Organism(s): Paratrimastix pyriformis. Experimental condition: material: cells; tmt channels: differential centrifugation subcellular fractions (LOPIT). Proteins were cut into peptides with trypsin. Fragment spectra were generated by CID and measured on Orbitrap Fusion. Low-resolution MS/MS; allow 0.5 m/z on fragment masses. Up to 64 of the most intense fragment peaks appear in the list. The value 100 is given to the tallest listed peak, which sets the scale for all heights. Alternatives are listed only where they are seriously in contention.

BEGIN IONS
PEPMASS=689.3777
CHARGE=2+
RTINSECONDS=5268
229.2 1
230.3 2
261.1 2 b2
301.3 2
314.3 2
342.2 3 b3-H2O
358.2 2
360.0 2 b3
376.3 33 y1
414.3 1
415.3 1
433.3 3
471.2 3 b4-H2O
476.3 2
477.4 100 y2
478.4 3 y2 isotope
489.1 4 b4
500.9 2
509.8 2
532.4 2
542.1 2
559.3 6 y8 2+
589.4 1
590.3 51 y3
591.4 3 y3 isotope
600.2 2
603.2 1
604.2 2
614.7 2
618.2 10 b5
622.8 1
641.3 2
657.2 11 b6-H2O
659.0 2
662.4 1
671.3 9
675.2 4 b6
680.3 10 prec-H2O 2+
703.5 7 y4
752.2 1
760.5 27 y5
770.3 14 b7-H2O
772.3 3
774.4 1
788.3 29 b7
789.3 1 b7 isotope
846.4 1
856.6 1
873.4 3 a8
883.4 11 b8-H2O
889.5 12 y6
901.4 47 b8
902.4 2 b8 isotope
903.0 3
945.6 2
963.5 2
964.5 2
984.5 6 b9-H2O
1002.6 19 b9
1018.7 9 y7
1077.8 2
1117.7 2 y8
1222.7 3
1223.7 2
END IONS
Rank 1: EMVEEGLITK(tmt), very strong, 99%
Chemical formula: C57[13C]4H105N12[15N]O20S
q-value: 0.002
Precursor neutral mass: 1376.741 Da
Order taken from the database: E1-M2